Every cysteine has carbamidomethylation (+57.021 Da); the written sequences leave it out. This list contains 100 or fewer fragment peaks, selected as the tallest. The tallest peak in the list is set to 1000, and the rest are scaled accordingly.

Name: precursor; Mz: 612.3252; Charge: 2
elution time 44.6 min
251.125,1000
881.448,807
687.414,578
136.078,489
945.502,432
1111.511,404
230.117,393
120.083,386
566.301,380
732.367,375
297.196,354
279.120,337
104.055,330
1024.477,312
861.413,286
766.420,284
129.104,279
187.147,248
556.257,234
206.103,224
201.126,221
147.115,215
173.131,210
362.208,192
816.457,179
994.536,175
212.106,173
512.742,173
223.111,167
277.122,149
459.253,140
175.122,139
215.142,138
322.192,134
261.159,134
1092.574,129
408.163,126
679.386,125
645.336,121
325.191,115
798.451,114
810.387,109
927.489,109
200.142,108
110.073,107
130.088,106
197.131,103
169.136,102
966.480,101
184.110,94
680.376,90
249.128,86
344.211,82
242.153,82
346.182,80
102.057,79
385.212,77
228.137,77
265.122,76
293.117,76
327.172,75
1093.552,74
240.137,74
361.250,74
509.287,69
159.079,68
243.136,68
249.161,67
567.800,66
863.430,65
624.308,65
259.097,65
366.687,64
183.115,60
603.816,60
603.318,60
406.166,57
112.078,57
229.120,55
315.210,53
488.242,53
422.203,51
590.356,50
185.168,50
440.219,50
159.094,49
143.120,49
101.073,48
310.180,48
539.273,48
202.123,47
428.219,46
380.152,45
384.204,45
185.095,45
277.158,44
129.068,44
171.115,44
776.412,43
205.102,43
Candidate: AGTIDSLGFTNK
Certainty: almost certain, 99%
Formula: C53H86N14O19
Neutral mass: 1222.636 Da
Stretches of unproven order: A1-G2, G8-F9
Peak identities:
y1	147.115
y2	261.159
y3	362.208
y5	566.301
y6	679.386
y7	766.420
y8	881.448
y9	994.536
b2	129.068
b3	230.117
y1-H2O	129.104
y1-NH3	130.088
y8-H2O	863.430
y11-H2O²⁺	567.800
b3-H2O	212.106
b4-H2O	325.191
b5-H2O	440.219
a2	101.073
a3	202.123
p-H2O²⁺	603.318
p-NH3²⁺	603.816
immonium F	120.083
Likely interfering peptide: ISYESWHFR (2+, m/z 612.80): y1 175.122, b2 201.126, y2 322.192, y3 459.253, y4 645.336, y5 732.367, y6 861.413, y7 1024.477, y8 1111.511

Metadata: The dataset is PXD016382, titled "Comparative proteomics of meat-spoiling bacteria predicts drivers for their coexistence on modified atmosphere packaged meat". Sample details: material: bacterial cells; medium: meat simulation medium; time: exponential growth phase. For digestion, trypsin was used. Instrument used: Q Exactive HF-X. Fragmentation used: HCD.